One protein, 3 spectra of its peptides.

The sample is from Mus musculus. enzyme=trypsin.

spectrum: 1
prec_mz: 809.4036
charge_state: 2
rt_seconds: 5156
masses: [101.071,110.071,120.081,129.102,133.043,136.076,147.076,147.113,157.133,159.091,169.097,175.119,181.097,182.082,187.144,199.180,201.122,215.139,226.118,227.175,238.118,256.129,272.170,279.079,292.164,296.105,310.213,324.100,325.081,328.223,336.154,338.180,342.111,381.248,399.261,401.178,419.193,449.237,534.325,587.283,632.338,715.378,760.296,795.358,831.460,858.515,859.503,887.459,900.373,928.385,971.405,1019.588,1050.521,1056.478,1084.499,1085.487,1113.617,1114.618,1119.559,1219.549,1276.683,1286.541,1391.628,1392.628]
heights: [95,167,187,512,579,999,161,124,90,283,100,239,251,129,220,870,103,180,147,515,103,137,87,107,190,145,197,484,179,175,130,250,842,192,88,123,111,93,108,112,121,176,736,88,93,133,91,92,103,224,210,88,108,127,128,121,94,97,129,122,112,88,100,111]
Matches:
#1 LLTAYKPAPGTYC[+57.0215]Y	99%
Annotation: 133.043 = C(cam) immonium | 136.076 = Y immonium | 169.097 = int(PA) | 182.082 = y1 | 187.144 = int(LT-CO) | 199.180 = a2 | 215.139 = int(LT) | 226.118 = int(APG) | 227.175 = b2 | 238.118 = int(PGT-H2O) | 256.129 = int(PGT) | 292.164 = int(YK) | 310.213 = b3-H2O | 324.100 = y2-H2O | 328.223 = b3 | 336.154 = int(TAY) | 342.111 = y2 | 381.248 = b4-H2O | 399.261 = b4 | 419.193 = int(PGTY) | 449.237 = int(LTAY) | 587.283 = int(PAPGTY) | 760.296 = y6 | 858.515 = b8 | 928.385 = y8 | 1056.478 = y9 | 1113.617 = b11 | 1114.618 = b11 isotope | 1219.549 = y10 | 1276.683 = b12 | 1391.628 = y12 | 1392.628 = y12 isotope

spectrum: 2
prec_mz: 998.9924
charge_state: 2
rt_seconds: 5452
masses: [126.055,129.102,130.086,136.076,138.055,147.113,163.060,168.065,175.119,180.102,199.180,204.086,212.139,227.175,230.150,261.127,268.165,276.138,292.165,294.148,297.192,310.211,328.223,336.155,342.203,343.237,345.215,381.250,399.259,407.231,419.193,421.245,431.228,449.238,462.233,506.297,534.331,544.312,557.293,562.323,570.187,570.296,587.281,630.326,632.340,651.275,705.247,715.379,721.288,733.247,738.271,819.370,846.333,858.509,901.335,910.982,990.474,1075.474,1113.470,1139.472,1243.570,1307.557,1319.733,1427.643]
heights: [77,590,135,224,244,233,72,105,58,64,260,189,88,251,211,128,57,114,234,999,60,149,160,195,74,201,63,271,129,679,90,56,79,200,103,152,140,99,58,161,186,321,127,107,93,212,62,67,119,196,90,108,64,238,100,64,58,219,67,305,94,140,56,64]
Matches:
#1 LLTAYKPAPGTYC[+47.9847]YIM[+15.9949]K	90%
Annotation: 129.102 = y1-H2O | 130.086 = y1-NH3 | 136.076 = Y immonium | 147.113 = y1 | 199.180 = a2 | 227.175 = b2 | 230.150 = y2-CH4SO | 261.127 = int(IM[+15.9949]) | 276.138 = y2-H2O | 292.165 = int(YK) | 294.148 = y2 | 297.192 = int(KPA) | 310.211 = b3-H2O | 328.223 = b3 | 336.155 = int(TAY) | 381.250 = b4-H2O | 399.259 = b4 | 407.231 = y3 | 419.193 = int(PGTY) | 421.245 = b8-NH3 2+ | 449.238 = int(LTAY) | 506.297 = y4-CH4SO | 534.331 = a5 | 544.312 = b5-H2O | 562.323 = b5 | 570.187 = int(PGTYC[+47.9847]) | 570.296 = y4 | 587.281 = int(PAPGTY) | 721.288 = y5 | 733.247 = int(PGTYC[+47.9847]Y) | 858.509 = b8 | 990.474 = parent-NH3 2+ | 1075.474 = y9-CH4SO | 1139.472 = y9 | 1243.570 = y11-CH4SO | 1307.557 = y11

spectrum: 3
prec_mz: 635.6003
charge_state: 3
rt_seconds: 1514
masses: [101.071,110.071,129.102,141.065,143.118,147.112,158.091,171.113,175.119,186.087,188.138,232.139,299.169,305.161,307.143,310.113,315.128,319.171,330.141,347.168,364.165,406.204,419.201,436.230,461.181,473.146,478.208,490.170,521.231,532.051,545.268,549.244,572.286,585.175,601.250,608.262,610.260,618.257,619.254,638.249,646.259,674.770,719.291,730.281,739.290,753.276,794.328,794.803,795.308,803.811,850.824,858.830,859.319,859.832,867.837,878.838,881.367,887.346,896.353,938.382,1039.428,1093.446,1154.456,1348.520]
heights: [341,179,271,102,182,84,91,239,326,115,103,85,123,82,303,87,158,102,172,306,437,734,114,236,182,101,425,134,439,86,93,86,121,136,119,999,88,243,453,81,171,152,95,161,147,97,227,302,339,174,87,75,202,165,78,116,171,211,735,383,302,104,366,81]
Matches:
#1 LGQEEGHDTGSE[+57.0215]SDSSGR	90%
Annotation: 101.071 = Q immonium | 110.071 = H immonium | 143.118 = a2 | 158.091 = y1-NH3 | 171.113 = b2 | 175.119 = y1 | 186.087 = int(GQ) | 232.139 = y2 | 299.169 = b3 | 310.113 = int(GHD) | 315.128 = int(GQE) | 319.171 = y3 | 406.204 = y4 | 461.181 = y9-NH3 2+ | 521.231 = y5 | 608.262 = y6 | 646.259 = y12 2+ | 674.770 = y13 2+ | 730.281 = y14-H2O 2+ | 739.290 = y14 2+ | 794.328 = y7 | 794.803 = y15-H2O 2+ | 795.308 = y15-NH3 2+ | 803.811 = y15 2+ | 858.830 = y16-H2O 2+ | 859.319 = y16-NH3 2+ | 867.837 = y16 2+ | 881.367 = y8 | 887.346 = y17-H2O 2+ | 896.353 = y17 2+ | 938.382 = y9 | 1039.428 = y10 | 1093.446 = b11-H2O | 1154.456 = y11 | 1348.520 = y13

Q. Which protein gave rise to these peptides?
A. Surfactant protein C (Sftpc, P21841).

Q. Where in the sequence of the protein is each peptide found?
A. LLTAYKPAPGTYCY (109-122), LLTAYKPAPGTYCYIMK (109-125), LGQEEGHDTGSESDSSGR (155-172).

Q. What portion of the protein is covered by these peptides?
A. 18%, that is 35 of 193 residues.